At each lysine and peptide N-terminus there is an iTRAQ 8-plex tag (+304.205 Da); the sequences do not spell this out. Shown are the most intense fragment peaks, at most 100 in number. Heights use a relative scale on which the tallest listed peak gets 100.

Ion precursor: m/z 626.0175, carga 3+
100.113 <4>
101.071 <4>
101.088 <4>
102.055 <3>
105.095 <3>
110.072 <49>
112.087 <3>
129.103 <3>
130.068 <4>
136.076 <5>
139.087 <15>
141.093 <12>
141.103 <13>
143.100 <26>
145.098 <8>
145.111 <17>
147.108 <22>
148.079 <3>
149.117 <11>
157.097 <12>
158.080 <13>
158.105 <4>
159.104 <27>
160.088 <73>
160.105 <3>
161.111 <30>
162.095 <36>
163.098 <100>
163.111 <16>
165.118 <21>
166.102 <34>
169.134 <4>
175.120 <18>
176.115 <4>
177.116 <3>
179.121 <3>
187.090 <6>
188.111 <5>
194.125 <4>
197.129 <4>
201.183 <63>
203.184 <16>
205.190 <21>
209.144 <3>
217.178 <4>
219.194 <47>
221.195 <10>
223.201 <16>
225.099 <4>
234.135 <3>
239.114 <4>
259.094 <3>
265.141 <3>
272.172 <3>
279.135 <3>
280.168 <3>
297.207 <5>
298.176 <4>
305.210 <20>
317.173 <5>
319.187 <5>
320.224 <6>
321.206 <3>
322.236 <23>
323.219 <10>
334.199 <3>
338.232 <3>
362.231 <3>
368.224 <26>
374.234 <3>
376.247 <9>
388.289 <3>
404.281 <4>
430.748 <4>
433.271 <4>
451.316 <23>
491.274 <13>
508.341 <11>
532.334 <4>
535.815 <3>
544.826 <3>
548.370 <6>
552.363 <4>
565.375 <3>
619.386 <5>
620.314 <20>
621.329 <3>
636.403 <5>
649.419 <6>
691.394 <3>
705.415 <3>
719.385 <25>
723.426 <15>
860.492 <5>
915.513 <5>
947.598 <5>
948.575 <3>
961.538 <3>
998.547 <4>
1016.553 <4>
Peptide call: ADEVPVTHSQGK [99%]
Mods: only the fixed ones; Chemical formula: C67[13C]14H134N22[15N]2O26; Precursor mass error: -0.3 ppm; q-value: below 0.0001; Observed mass: 1875.031 Da
Fragment assignments: 451.316 is y1 | 508.341 is y2 | 636.403 is y3 | 723.426 is y4 | 860.492 is y5 | 430.748 is y5^2 | 961.538 is y6 | 376.247 is b1 | 491.274 is b2 | 620.314 is b3 | 719.385 is b4 | 915.513 is b6 | 1016.553 is b7 | 705.415 is y4-18 | 998.547 is b7-18 | 691.394 is a4 | 101.071 is imm(Q) | 102.055 is imm(E) | 110.072 is imm(H) | 305.210 is intact tag

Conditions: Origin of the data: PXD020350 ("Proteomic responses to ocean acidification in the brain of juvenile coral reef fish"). Biological source: Acanthochromis polyacanthus. Whole brain proteins from AllPrep flow-through, acetone precipitated, urea lysis, trypsin digestion, Sep-Pak desalting, iTRAQ 8-plex labelling of pooled samples, SCX fractionation into 15 fractions, nanoLC-MS/MS on Q Exactive HF, positive mode, top-10 HCD, three technical replicates. Recorded for this sample: material: whole brain; time: juvenile, 5 weeks old; extract: protein, tryptic peptides, SCX fractionated; mixed channels: control and elevated CO2 (short-term, long-term, inter-generational) for sensitive and tolerant parental phenotypes. enzyme=trypsin. Spectrometer: Q Exactive HF.